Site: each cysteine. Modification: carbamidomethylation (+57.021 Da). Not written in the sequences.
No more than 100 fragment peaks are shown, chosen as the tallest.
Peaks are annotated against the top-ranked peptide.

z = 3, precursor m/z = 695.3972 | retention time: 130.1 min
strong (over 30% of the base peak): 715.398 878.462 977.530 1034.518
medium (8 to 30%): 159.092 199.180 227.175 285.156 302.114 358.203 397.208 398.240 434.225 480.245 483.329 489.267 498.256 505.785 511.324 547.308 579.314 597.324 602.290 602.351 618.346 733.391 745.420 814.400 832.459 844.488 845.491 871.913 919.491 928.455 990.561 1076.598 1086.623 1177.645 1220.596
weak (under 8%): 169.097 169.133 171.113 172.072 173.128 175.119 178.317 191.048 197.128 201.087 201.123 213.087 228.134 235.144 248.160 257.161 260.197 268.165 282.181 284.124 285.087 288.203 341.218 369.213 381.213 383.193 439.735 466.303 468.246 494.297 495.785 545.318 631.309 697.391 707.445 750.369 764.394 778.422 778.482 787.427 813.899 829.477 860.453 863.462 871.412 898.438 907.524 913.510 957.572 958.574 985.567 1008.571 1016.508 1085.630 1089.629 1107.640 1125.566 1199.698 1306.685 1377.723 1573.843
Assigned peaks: 248.160 y2; 434.225 y4; 547.308 y5; 618.346 y6; 715.398 y7; 358.203 y7^2+; 878.462 y8; 439.735 y8^2+; 977.530 y9; 489.267 y9^2+; 1076.598 y10; 1177.645 y11; 1306.685 y12; 1377.723 y13; 1573.843 y15; 787.427 y15^2+; 227.175 b2; 341.218 b3; 398.240 b4; 511.324 b5; 707.445 b7; 778.482 b8; 907.524 b9; 1008.571 b10; 1107.640 b11; 697.391 y7-18; 860.453 y8-18; 778.422 y15-18^2+; 381.213 b4-17; 494.297 b5-17; 990.561 b10-18; 1089.629 b11-18; 199.180 a2; 483.329 a5; 169.097 PA internal; 169.133 PV-28 internal; 172.072 NG internal; 173.128 TV-28 internal; 197.128 PV internal; 201.087 AE internal; 201.123 TV internal; 228.134 IN internal; 268.165 GIP internal; 282.181 PAI internal; 285.156 ING internal; 397.208 PVAE internal; 468.246 PAIGE internal; 498.256 PVAET internal; 597.324 PVAETV internal
Suggested sequence: LINGIPVAETVVYPAIGETK
Reliability: 0.90
PTMs: none | Molecular formula: C96H158N22O29 | Calculated mass: 2083.1565 Da | Matched intensity: 61% | Backbone bonds with an ion: 15 of 19 | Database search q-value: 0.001 | Stretches of unproven order: P6-V7, G17-E18, T19-K20
Probable co-eluting peptide: GLWDSVMINDLK/2 at m/z 695.86, with 171.113 b2; 260.197 y2; 602.351 y5; 733.391 y6; 832.459 y7; 919.491 y8; 1034.518 y9; 1220.596 y10

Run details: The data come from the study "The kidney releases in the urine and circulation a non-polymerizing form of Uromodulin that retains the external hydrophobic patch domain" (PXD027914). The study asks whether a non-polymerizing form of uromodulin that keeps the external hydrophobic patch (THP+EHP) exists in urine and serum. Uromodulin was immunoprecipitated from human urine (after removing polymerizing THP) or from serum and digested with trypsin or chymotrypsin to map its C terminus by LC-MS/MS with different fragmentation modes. The sample: organism: Homo sapiens; method: Orbitrap Fusion Lumos, trypsin digest, EThcD. Cleavage enzyme: trypsin. Dissociation method: HCD.